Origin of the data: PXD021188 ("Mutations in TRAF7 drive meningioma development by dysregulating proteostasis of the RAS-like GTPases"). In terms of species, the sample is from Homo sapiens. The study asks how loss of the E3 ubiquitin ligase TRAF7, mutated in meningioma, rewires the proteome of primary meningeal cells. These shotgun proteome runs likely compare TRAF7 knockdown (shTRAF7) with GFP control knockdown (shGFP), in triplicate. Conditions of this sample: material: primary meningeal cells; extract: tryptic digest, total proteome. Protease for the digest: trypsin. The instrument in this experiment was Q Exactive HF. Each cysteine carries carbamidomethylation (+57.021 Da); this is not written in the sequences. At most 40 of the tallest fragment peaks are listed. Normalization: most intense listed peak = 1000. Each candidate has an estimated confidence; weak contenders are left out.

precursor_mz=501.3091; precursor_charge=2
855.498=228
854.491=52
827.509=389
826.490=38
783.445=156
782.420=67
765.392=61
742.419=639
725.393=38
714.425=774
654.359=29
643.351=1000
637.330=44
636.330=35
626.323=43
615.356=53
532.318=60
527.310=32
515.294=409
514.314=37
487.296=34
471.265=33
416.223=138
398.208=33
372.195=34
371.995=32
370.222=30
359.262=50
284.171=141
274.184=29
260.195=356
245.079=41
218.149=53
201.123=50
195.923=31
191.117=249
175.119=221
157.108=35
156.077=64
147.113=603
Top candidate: RTGTVQVLK
How sure: 99%
Not ruled out: none
Elemental formula: C43H80N14O13 | Error: +0.7 ppm | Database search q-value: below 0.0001 | Protein match: Microtubule-actin cross-linking factor 1, isoforms 6/7 (MACF1, O94854) | Position in protein: 2841-2849 | Taxon: Homo sapiens | Observed mass: 1000.604 Da
Peak assignments: y1 = 147.113 | y2 = 260.195 | y3 = 359.262 | b4 = 416.223 | b5 = 515.294 | b6 = 643.351 | b7 = 742.419 | b8 = 855.498 | y8-H2O = 827.509 | b4-H2O = 398.208 | b6-NH3 = 626.323 | b7-NH3 = 725.393 | a5 = 487.296 | a6 = 615.356 | a7 = 714.425 | internal-TV = 201.123